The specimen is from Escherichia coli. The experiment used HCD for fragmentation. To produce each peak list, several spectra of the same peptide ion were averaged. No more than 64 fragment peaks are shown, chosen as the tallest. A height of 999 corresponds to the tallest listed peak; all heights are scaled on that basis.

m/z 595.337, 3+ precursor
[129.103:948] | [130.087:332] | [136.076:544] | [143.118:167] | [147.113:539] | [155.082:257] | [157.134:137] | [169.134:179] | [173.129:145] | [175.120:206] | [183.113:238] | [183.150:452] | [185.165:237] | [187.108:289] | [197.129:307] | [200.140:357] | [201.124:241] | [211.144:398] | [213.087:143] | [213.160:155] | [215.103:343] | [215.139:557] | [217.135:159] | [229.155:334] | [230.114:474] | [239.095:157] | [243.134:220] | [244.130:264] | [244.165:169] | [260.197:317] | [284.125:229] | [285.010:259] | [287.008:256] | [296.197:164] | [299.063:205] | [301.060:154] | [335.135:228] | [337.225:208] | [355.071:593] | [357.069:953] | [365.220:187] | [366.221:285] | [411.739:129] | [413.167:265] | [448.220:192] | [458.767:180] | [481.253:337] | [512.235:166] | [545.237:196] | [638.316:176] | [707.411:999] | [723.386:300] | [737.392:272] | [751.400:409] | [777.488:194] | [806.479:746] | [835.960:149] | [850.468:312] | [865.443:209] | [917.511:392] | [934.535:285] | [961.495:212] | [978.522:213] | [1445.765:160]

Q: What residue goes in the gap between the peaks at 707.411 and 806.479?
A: A gap of 99.068 fits valine (V), residue mass 99.068.

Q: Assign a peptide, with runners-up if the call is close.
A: IPKPGEEVQVGNYLLK (confidence 99%)

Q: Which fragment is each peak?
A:
* 129.103 = y1-18
* 130.087 = y1-17
* 136.076 = immonium Y
* 147.113 = y1
* 183.150 = a2
* 211.144 = b2
* 260.197 = y2
* 284.125 = internal PGE
* 335.135 = internal GNY
* 413.167 = internal PGEE
* 448.220 = internal GNYL
* 481.253 = b9-17^2
* 512.235 = internal PGEEV
* 638.316 = internal PKPGEE
* 707.411 = y6
* 723.386 = y13^2
* 751.400 = b7
* 806.479 = y7
* 835.960 = y15^2
* 850.468 = b8
* 917.511 = y8-17
* 934.535 = y8
* 961.495 = b9-17
* 978.522 = b9
* 1445.765 = y13

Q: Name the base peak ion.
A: The annotation at m/z 707.411 is y6, which stands for the last 6 residues (GNYLLK), charge 1+.

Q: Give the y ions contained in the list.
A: y1, y2, y6, y7, y8, y13 and y15.